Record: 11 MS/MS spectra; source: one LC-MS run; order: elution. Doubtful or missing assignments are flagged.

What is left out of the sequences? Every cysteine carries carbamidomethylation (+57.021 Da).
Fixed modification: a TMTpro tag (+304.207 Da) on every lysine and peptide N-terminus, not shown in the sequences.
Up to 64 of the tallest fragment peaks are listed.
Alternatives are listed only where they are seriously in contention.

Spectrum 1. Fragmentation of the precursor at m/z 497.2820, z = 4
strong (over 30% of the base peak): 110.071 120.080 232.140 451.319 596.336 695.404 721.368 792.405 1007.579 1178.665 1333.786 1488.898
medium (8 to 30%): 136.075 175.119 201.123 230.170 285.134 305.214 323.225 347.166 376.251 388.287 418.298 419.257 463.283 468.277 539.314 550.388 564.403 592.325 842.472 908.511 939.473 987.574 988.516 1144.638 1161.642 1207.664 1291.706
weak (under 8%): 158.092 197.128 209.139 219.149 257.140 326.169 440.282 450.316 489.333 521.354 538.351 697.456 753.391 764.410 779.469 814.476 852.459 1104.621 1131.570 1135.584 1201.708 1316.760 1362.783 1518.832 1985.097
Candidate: YAGVFHVEKN[Deamidated]GR
Match confidence: near certain
Fragment matches: 110.071: H immonium; 120.080: F immonium; 136.075: Y immonium; 158.092: y1-NH3+; 175.119: y1+; 232.140: y2+; 305.214: cleaved tag; 347.166: y3+; 440.282: a1+; 468.277: b1+; 539.314: b2+; 596.336: b3+; 695.404: b4+; 779.469: y4+; 814.476: a5+; 842.472: b5+; 908.511: y5+; 1007.579: y6+; 1144.638: y7+; 1291.706: y8+; 1518.832: y11+

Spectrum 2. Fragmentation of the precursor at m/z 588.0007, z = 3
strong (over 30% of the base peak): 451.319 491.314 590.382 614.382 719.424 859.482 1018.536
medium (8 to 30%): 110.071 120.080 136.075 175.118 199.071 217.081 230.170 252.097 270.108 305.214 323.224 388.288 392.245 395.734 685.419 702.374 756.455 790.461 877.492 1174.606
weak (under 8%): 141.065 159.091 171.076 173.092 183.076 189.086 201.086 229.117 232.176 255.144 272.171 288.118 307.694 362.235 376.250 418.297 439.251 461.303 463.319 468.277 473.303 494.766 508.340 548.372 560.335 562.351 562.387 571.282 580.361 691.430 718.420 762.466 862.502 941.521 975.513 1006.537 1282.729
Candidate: SVVEASEAAYK
Match confidence: near certain
Fragment matches: 136.075: Y immonium; 173.092: int. EA-CO; 183.076: int. EA-H2O; 189.086: int. SE-CO; 199.071: int. SE-H2O; 201.086: int. EA; 217.081: int. SE; 229.117: int. VE; 270.108: int. EAS-H2O; 288.118: int. EAS; 305.214: cleaved tag; 307.694: y2++; 392.245: b1+; 451.319: y1+; 463.319: a2+; 473.303: b2-H2O+; 491.314: b2+; 562.387: a3+; 590.382: b3+; 614.382: y2+; 685.419: y3+; 691.430: a4+; 719.424: b4+; 756.455: y4+; 762.466: a5+; 790.461: b5+; 859.482: b6-H2O+; 877.492: b6+; 1006.537: b7+

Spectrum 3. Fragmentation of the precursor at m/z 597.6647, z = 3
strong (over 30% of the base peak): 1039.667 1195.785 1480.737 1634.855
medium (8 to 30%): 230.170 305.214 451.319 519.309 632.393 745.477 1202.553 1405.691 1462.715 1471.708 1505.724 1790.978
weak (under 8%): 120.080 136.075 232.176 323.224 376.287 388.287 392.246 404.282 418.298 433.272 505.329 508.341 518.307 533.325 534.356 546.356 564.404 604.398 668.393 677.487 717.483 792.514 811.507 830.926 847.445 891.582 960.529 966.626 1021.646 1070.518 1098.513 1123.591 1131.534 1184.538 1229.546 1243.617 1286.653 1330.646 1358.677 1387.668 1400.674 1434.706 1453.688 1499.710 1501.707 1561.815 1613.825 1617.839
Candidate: SIYYITGESK plus a sodium ion in place of a proton (+21.982 Da), site not determined
Match confidence: toss-up
Fragment matches: 136.075: Y immonium; 305.214: cleaved tag; 392.246: b1+; 451.319: y1+; 505.329: b2+; 668.393: b3+; 847.445: y5+; 960.529: y6+; 1123.591: y7+; 1286.653: y8+; 1790.978: precursor+

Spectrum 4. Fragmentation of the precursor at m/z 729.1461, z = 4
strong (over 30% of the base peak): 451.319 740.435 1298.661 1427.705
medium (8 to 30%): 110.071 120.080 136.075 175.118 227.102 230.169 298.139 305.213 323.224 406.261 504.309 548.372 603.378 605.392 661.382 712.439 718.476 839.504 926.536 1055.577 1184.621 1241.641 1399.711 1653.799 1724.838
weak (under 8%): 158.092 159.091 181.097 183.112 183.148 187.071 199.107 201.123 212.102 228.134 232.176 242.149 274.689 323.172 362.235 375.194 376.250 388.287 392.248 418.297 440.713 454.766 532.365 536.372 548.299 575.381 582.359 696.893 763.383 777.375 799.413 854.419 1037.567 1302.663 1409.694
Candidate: AQVHVSEEGGEPEAMLQVLGPK
Match confidence: near certain
Fragment matches: 110.071: H immonium; 187.071: int. EG; 199.107: int. EP-CO; 227.102: int. EP; 228.134: int. QV; 242.149: int. LQ; 274.689: y2++; 298.139: int. PEA; 305.213: cleaved tag; 376.250: b1+; 451.319: y1+; 454.766: b6-H2O++; 504.309: b2+; 548.372: y2+; 575.381: a3+; 603.378: b3+; 605.392: y3+; 712.439: a4+; 718.476: y4+; 740.435: b4+; 839.504: b5+; 926.536: b6+; 1037.567: b7-H2O+; 1055.577: b7+; 1184.621: b8+; 1241.641: b9+; 1298.661: b10+; 1399.711: a11+; 1409.694: b11-H2O+; 1427.705: b11+; 1653.799: b13+; 1724.838: b14+

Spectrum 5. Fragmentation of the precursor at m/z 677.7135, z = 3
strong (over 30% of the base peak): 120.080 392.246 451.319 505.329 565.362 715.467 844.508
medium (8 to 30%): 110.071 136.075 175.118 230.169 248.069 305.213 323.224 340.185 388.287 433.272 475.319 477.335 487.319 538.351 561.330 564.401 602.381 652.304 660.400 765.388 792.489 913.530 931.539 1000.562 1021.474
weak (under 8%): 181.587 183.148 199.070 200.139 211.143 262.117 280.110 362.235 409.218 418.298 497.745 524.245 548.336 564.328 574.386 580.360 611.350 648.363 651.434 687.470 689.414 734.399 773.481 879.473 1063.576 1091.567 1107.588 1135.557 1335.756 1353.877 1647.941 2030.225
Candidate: SIPLESCFNINK picked at isotope +1
Match confidence: near certain
Fragment matches: 120.080: F immonium; 183.148: int. IP-CO; 211.143: int. IP; 248.069: int. SC; 262.117: int. FN; 305.213: cleaved tag; 340.185: int. PLE; 392.246: b1+; 451.319: y1+; 477.335: a2+; 487.319: b2-H2O+; 505.329: b2+; 548.336: y2-NH3+; 565.362: y2+; 574.386: a3+; 602.381: b3+; 687.470: a4+; 715.467: b4+; 792.489: y4+; 844.508: b5+; 913.530: b6-H2O+; 931.539: b6+; 1063.576: a7+; 1091.567: b7+

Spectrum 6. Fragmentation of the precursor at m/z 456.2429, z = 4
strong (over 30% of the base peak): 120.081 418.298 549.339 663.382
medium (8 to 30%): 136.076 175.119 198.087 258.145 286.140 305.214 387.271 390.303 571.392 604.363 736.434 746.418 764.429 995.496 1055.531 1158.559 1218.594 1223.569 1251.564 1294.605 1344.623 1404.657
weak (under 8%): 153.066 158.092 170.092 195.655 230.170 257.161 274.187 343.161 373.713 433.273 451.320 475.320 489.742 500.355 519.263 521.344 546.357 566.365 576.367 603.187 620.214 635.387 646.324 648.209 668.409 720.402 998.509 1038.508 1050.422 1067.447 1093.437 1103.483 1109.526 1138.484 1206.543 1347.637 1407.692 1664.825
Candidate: unassigned

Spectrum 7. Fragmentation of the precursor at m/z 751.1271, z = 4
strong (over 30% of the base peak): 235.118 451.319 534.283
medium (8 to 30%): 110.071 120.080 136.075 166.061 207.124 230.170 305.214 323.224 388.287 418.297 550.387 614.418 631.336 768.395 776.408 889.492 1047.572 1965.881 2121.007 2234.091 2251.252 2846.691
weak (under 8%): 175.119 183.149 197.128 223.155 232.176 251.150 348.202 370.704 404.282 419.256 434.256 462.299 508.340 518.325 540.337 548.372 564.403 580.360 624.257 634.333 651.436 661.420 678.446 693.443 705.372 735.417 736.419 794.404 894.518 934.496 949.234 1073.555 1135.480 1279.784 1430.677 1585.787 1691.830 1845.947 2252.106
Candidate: NDPHLCDFIETYYLSEQVK with a sodium ion in place of a proton (+21.982 Da) (unlocalised)
Match confidence: very likely
Fragment matches: 110.071: H immonium; 120.080: F immonium; 136.075: Y immonium; 207.124: int. PH-CO; 223.155: int. HL-CO; 235.118: int. PH; 251.150: int. HL; 305.214: cleaved tag; 348.202: int. PHL; 419.256: b1+; 451.319: y1+; 534.283: b2+; 550.387: y2+; 631.336: b3+; 661.420: y3-NH3+; 678.446: y3+; 768.395: b4+; 1585.787: y10+; 1845.947: y12+; 2121.007: y14+; 2234.091: y15+

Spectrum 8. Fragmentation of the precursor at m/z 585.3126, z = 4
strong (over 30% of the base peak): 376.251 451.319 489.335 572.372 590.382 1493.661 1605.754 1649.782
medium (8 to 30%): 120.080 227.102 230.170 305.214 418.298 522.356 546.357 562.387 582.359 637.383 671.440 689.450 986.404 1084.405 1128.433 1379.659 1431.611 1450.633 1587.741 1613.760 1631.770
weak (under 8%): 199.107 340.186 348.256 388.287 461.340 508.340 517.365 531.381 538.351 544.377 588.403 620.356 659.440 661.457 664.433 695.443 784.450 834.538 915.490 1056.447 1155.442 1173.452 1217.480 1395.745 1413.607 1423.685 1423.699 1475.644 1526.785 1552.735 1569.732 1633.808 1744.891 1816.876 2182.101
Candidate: ALTVPELTQQMFDAK with a calcium ion in place of two protons (+37.947 Da) (unlocalised)
Match confidence: very likely
Fragment matches: 120.080: F immonium; 305.214: cleaved tag; 348.256: a1+; 376.251: b1+; 451.319: y1+; 461.340: a2+; 489.335: b2+; 522.356: y2+; 562.387: a3+; 572.372: b3-H2O+; 590.382: b3+; 620.356: y3-NH3+; 637.383: y3+; 661.457: a4+; 671.440: b4-H2O+; 689.450: b4+; 784.450: y4+; 915.490: y5+; 1552.735: y10+; 1631.770: y11-H2O+; 1649.782: y11+; 1816.876: b13+

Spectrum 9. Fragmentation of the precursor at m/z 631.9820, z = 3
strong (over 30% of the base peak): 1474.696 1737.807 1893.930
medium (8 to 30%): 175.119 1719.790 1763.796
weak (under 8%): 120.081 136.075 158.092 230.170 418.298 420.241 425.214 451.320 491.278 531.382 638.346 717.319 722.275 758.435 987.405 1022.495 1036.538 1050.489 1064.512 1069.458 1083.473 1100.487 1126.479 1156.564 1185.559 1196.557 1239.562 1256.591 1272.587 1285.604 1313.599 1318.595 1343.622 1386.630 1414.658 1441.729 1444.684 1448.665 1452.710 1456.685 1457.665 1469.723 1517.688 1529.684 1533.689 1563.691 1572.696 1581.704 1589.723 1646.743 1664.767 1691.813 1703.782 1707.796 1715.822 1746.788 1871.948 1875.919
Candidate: none found

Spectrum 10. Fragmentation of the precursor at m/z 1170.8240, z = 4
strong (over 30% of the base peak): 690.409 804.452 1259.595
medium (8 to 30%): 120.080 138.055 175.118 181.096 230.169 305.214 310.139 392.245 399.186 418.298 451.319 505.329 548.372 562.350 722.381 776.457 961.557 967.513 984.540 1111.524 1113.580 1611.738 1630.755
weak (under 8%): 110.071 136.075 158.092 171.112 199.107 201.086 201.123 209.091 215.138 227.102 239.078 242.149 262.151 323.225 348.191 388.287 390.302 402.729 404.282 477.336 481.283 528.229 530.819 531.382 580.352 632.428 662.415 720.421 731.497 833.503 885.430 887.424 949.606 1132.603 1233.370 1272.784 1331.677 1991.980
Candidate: SLGQNPTEAELQGMVNEIDKDGN[Deamidated]GTVDFPEFLTMMSR
Match confidence: likely
Could also be: SLGQNPTEAELQGMVN[Deamidated]EIDKDGNGTVDFPEFLTMMSR - long shot
Fragment matches, assuming the first: 120.080: F immonium; 158.092: y1-NH3+; 171.112: int. LG; 175.118: y1+; 181.096: int. PT-H2O; 199.107: int. PT; 201.086: int. EA; 201.123: int. TV; 209.091: int. PE-H2O; 215.138: int. LT; 227.102: int. PE; 242.149: int. LQ; 262.151: y2+; 305.214: cleaved tag; 392.245: b1+; 399.186: int. PTEA; 477.336: a2+; 505.329: b2+; 528.229: int. PTEAE; 562.350: b3+; 662.415: a4+; 690.409: b4+; 776.457: a5+; 804.452: b5+; 885.430: y7+; 984.540: b7-H2O+; 1111.524: y9+; 1113.580: b8-H2O+; 1331.677: b10+; 1630.755: y14+

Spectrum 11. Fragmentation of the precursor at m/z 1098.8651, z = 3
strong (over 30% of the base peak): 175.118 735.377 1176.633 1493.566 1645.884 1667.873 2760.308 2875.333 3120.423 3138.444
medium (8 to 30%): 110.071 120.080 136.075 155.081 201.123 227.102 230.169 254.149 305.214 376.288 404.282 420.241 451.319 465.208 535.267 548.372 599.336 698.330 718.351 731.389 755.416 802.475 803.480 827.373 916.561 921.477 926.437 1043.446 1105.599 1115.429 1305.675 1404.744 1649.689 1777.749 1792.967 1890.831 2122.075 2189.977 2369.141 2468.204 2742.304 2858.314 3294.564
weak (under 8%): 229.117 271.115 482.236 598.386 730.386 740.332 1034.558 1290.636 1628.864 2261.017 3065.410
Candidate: DDYEVSCPELDQLVEAALSVPGVYGSR plus a sodium ion in place of a proton (+21.982 Da), site not determined
Match confidence: very likely
Fragment matches: 136.075: Y immonium; 155.081: int. PG; 175.118: y1+; 201.123: int. LS; 229.117: int. EV; 254.149: int. VPG; 305.214: cleaved tag; 420.241: b1+; 465.208: y4-NH3+; 482.236: y4+; 535.267: b2+; 698.330: b3+; 718.351: y7-NH3+; 735.377: y7+; 827.373: b4+; 921.477: y9+; 926.437: b5+; 1034.558: y10+; 1105.599: y11+; 1176.633: y12+; 1305.675: y13+; 1404.744: y14+; 1628.864: y16-NH3+; 1645.884: y16+; 1649.689: b11+; 1777.749: b12+; 1890.831: b13+; 2122.075: y20+; 2189.977: b16+; 2261.017: b17+; 2369.141: y22+; 2468.204: y23+; 2742.304: y25-H2O+; 2760.308: y25+; 2858.314: y26-NH3+; 2875.333: y26+; 3294.564: precursor+

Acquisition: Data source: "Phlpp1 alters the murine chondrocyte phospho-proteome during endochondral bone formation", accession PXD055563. The origin of the sample is Mus musculus. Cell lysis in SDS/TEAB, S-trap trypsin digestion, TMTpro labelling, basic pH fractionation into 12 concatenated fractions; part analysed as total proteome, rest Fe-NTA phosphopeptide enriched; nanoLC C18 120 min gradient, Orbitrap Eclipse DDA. Recorded for this sample: material: chondrocytes; extract: total protein (unenriched); fraction: 12. The proteins underwent trypsin digestion.